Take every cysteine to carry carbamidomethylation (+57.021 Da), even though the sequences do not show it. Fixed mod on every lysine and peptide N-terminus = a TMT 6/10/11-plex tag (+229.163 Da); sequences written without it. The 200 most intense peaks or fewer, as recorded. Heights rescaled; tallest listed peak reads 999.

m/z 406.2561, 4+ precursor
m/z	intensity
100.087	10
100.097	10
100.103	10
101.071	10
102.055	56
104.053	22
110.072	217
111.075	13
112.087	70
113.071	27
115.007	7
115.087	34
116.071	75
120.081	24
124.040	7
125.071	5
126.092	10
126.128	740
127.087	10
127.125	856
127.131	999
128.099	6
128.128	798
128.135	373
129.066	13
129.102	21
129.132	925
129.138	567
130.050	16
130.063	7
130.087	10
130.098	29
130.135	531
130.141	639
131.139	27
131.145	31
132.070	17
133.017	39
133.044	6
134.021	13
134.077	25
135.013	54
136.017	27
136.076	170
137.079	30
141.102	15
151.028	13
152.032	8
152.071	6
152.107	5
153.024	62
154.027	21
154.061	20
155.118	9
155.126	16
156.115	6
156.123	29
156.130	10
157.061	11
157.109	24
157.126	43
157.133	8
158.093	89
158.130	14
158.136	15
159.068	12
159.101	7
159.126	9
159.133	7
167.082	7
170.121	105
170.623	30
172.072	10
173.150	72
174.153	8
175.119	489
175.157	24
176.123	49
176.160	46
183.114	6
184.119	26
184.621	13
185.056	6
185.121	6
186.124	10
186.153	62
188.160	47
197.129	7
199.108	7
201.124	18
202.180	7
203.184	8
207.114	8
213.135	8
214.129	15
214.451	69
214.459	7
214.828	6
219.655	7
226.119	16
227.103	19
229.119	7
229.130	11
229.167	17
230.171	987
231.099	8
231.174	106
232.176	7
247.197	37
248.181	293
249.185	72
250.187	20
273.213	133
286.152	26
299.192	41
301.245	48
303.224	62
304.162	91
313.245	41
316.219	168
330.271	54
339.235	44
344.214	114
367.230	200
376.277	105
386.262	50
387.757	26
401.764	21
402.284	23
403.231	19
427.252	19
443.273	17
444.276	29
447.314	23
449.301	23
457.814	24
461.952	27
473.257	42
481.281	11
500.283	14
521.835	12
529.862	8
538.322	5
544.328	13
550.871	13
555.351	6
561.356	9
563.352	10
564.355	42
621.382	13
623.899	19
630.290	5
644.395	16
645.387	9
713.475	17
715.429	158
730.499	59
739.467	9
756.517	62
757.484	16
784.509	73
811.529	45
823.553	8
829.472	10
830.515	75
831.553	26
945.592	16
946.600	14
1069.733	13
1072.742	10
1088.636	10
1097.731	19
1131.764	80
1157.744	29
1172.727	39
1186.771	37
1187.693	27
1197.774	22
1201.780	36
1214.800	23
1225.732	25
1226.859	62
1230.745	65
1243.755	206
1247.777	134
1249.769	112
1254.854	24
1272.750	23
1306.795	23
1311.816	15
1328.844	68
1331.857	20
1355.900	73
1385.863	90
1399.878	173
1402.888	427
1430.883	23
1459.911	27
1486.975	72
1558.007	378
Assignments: 175.119 -> y1; 304.162 -> y2; 387.757 -> y4²⁺; 1131.764 -> y5; 344.214 -> b1; 157.109 -> y1-H2O; 158.093 -> y1-NH3; 286.152 -> y2-H2O; 644.395 -> y3-NH3; 757.484 -> y4-NH3; 1214.800 -> y6-CH4SO; 427.252 -> b2-CH4SO; 784.509 -> b3-CH4SO; 1254.854 -> b5-CH4SO; 316.219 -> a1; 102.055 -> E immonium; 104.053 -> M immonium; 112.087 -> R-NH3 immonium; 230.171 -> cleaved tag; 126.128 -> reporter; 127.125 -> reporter; 127.131 -> reporter; 128.128 -> reporter; 128.135 -> reporter; 129.132 -> reporter; 129.138 -> reporter; 130.135 -> reporter; 130.141 -> reporter; 131.139 -> reporter; 131.145 -> reporter; 176.123 -> y1 M+1; 231.174 -> cleaved tag M+1; 232.176 -> cleaved tag M+2
Possible peptides:
* NM(+15.99)KLKER - 90%
Molecular formula: C62[13C]12H131N16[15N]3O18S; Precursor error: -0.1 ppm; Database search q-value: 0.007; Neutral mass: 1620.995 Da; Order taken from the database: L4-K5

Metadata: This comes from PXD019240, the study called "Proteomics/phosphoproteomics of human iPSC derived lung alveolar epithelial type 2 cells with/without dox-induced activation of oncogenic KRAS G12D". Material from Homo sapiens was analysed. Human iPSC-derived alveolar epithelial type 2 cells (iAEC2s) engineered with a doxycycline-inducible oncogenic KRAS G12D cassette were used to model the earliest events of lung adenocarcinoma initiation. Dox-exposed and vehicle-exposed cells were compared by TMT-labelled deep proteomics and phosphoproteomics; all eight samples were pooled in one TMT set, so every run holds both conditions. Sample conditions: strain: iPSC line with NKX2-1 GFP and SFTPC tdTomato reporters; material: iPSC-derived alveolar epithelial type 2 cells; genotype: doxycycline-inducible KRAS G12D in AAVS1; extract: whole proteome; tmt mix: doxycycline vs vehicle. The peptides result from digestion with trypsin. The mass spectrometer was Q Exactive HF-X. Fragments with a clear isotope pattern were recalculated as singly charged ions.